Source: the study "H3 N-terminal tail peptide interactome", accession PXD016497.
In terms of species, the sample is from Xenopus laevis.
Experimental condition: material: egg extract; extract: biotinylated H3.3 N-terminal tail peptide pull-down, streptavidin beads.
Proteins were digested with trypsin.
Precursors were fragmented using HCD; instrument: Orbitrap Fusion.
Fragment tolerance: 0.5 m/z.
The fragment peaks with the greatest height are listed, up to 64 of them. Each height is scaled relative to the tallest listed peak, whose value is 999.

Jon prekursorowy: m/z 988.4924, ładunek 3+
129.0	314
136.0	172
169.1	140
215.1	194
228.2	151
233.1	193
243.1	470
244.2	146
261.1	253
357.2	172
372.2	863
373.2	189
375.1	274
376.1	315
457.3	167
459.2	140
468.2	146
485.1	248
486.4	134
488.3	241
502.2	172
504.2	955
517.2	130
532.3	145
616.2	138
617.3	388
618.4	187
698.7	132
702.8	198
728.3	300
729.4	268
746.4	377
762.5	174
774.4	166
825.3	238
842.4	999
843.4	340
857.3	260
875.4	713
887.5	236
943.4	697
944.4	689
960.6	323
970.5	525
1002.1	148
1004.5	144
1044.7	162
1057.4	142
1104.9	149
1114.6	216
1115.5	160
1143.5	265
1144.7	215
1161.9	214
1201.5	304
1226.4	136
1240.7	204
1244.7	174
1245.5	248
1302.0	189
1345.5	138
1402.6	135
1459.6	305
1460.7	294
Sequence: IMQTYHINISGSNPYTSITPQEINNK (prob. 99%)
Elemental formula: C129H203N35O43S
Calculated mass: 2962.4495 Da
Matched intensity: 44%
Stretches of unproven order: I1-T4, Y5-H6, N8-I9, G11-S12, P14-Y15, S17-I18, P20-Q21, N25-K26
Marked peaks:
mz,ion
129.0,y1-H2O
136.0,imm. Y
243.1,y2-H2O
261.1,y2
357.2,y3-H2O
375.1,y3
488.3,y4
617.3,y5
618.4,y5 13C
728.3,y6-NH3
774.4,b6
825.3,y7-NH3
842.4,y7
843.4,y7 13C
887.5,b7
943.4,y8
1002.1,b18-H2O++
1114.6,b9
1115.5,b9 13C
1143.5,y10
1201.5,b10
1244.7,y11
1245.5,y22++
1345.5,b12
1459.6,b13
1460.7,b13 13C